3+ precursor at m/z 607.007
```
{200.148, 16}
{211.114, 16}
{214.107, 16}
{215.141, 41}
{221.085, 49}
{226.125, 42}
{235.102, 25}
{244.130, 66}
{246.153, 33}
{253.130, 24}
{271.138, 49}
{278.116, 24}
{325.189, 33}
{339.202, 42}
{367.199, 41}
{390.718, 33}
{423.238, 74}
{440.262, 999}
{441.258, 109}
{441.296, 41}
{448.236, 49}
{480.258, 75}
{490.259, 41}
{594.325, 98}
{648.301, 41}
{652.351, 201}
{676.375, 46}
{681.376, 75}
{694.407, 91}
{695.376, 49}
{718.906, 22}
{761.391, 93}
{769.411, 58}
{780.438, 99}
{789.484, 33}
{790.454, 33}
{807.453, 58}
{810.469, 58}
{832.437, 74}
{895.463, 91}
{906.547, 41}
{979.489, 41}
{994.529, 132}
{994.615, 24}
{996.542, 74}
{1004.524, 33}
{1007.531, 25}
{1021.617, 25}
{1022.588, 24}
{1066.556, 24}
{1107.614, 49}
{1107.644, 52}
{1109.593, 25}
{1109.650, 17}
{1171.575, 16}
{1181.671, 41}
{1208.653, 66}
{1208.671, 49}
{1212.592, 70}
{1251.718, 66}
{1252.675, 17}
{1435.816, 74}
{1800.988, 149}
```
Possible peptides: {"QAALNLTIVDKPDPPAR": "confident"}
Modified residues: none
Monoisotopic mass: 1817.9999 Da
Measured neutral mass: 1817.999 Da
Stretches of unproven order: Q1-A2, N5-L6, P12-D13, A16-R17
Matched peaks: {"246.153": "y2", "440.262": "y4", "652.351": "y6", "780.438": "y7", "390.718": "y7++", "895.463": "y8", "448.236": "y8++", "994.529": "y9", "1107.614": "y10", "1208.671": "y11", "1435.816": "y13", "810.469": "y15++", "271.138": "b3", "423.238": "y4-NH3", "253.130": "b3-H2O", "367.199": "b4-NH3", "480.258": "b5-H2O", "594.325": "b6-NH3", "695.376": "b7-NH3", "906.547": "b9-H2O", "681.376": "b13-H2O++", "215.141": "internal LT", "244.130": "internal DK"}

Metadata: The sample was prepared from Oncorhynchus mykiss. Recorded for this sample: material: posterior intestinal mucosa; treatment: mock exposure (sterile tryptic soya broth); time: 3 days post exposure; extract: FASP tryptic digest. Digestion was done with trypsin. The measurements were made on TripleTOF 5600.